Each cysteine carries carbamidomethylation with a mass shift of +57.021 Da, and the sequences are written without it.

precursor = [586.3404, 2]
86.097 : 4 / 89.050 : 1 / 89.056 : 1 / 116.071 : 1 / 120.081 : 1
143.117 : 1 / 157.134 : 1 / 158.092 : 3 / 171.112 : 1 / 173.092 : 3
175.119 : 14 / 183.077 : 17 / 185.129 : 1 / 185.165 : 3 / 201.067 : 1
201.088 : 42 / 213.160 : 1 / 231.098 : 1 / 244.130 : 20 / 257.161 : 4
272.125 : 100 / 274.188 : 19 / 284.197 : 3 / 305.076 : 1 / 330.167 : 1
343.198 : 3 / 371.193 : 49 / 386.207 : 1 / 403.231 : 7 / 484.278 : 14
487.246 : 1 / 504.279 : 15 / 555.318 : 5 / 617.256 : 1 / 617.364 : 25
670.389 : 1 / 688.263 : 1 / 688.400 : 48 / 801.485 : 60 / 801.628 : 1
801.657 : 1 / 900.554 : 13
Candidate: [Formyl]-TAAVLALTEVR - 90%
Precursor mass error: +4.6 ppm | Cleavages seen: 9 of 10 | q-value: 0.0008 | Source protein: 60S ribosomal protein L8 (SMACR_03419, A0A8S8ZCL8) | Stretches of unproven order: T1-A2
Peaks accounted for:
mz,ion
86.097,imm. L/I
143.117,AV-CO internal
157.134,LA-CO internal
158.092,y1-NH3
171.112,AV internal
173.092,a2
175.119,y1
183.077,b2-H2O
185.129,LA internal
185.165,VL-CO internal
201.088,b2
213.160,VL internal
231.098,TE internal
244.130,a3
257.161,y2-NH3
272.125,b3
274.188,y2
284.197,AVL internal
330.167,TEV internal
343.198,a4
371.193,b4
386.207,y3-NH3
403.231,y3
484.278,b5
504.279,y4
555.318,b6
617.364,y5
670.389,y6-H2O
688.400,y6
801.485,y7
900.554,y8

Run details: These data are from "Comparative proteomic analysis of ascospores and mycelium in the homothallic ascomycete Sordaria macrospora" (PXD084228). Biological source: Sordaria macrospora. Sample details: genotype: wild type; medium: SWG medium. The enzyme used for digestion was trypsin. Instrument: Q Exactive HF; fragmentation: HCD.